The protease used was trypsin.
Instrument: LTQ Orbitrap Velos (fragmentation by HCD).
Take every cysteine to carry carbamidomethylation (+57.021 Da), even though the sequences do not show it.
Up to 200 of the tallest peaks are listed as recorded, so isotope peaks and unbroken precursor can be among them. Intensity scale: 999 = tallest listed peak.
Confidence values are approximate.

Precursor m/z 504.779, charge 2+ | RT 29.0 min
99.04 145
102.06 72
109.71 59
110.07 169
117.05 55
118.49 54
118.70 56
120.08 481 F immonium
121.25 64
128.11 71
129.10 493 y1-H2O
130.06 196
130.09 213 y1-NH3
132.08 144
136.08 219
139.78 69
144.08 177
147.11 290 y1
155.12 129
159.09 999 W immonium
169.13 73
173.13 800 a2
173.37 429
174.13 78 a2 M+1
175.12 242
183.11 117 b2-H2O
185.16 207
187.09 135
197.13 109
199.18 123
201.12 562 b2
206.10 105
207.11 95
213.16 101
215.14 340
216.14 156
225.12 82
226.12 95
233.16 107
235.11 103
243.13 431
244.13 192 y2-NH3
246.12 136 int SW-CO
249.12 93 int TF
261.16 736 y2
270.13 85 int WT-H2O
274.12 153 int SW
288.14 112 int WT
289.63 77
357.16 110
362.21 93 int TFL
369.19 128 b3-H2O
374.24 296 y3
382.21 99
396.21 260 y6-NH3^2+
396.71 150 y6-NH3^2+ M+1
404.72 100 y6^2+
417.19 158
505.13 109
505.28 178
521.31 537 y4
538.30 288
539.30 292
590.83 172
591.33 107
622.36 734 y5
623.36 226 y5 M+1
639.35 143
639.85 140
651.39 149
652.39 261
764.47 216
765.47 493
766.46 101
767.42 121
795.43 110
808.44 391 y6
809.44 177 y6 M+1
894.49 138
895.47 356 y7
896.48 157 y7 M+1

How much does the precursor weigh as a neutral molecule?
1007.543 Da; that is (m/z − 1.00728) times 2.

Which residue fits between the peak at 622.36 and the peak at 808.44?
The difference is 186.08, which corresponds to tryptophan (W), residue mass 186.08.

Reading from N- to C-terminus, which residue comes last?
K (lysine).

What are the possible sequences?
LSWTFLNK (99%)

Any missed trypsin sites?
None present.

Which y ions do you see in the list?
y1, y2, y3, y4, y5, y6 and y7.

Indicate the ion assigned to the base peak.
For m/z 159.09, the assignment is W immonium: the immonium ion of tryptophan.

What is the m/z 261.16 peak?
The peak at m/z 261.16 is y2: the last 2 residues (NK), charge 1+.